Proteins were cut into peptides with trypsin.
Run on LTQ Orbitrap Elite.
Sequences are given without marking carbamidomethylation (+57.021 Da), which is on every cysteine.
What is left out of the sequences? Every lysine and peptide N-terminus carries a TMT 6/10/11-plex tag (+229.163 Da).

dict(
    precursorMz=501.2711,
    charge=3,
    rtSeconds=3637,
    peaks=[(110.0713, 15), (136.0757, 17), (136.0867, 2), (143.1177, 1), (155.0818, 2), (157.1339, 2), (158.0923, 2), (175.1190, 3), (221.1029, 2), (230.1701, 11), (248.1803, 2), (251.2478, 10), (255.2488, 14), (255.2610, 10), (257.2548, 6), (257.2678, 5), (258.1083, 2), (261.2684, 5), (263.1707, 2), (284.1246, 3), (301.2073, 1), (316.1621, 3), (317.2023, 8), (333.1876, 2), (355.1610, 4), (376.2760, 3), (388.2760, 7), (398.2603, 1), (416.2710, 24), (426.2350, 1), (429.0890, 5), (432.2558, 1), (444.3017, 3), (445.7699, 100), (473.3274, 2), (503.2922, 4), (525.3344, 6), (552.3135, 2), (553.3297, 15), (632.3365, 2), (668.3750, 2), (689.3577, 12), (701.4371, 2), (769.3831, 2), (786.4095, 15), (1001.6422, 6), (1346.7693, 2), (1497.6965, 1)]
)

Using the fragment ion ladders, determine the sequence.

The precursor has m/z 501.2711 and charge 3+, which gives a neutral mass of 1500.791 Da.

y ladder as read from the C-terminus, with water plus a proton (19.018) as the base:
y1 175.1190: +156.1012 = R
y3 333.1876: +158.0686 = a gap (could be A + S, or G + T, in either order)
y4 432.2558: +99.0682 = V
y5 503.2922: +71.0364 = A
y6 632.3365: +129.0443 = E
y7 689.3577: +57.0212 = G
y8 786.4095: +97.0518 = P
Final y -> MH+: 715.39 = a stretch that the mass alone does not identify

b series from the N-terminal end, starting value H+ (1.007):
b1 317.2023: +316.1950 = S with the terminal +229.16
b2 416.2710: +99.0687 = V
b3 553.3297: +137.0587 = H

The complement of y 786.4095 lies 163.07 from b 553.3297: Y

Reading, N- to C-terminus: SVHYPGEAV<158.0686>R (unresolved stretches are given as masses).

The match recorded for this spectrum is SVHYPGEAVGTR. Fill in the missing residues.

GT weighs 158.069, for the gap of 158.0686.
Calculated mass 1500.789 Da; observed 1500.791 Da.

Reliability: very high
Ions assigned:
* 110.0713 = imm(H)
* 136.0757 = imm(Y)
* 158.0923 = y1-NH3
* 175.1190 = y1
* 230.1701 = tag ion
* 258.1083 = internal GEA
* 284.1246 = internal PGE
* 316.1621 = y3-NH3
* 317.2023 = b1
* 333.1876 = y3
* 355.1610 = internal PGEA
* 388.2760 = a2
* 398.2603 = b2-H2O
* 416.2710 = b2
* 432.2558 = y4
* 503.2922 = y5
* 525.3344 = a3
* 553.3297 = b3
* 632.3365 = y6
* 689.3577 = y7
* 769.3831 = y8-NH3
* 786.4095 = y8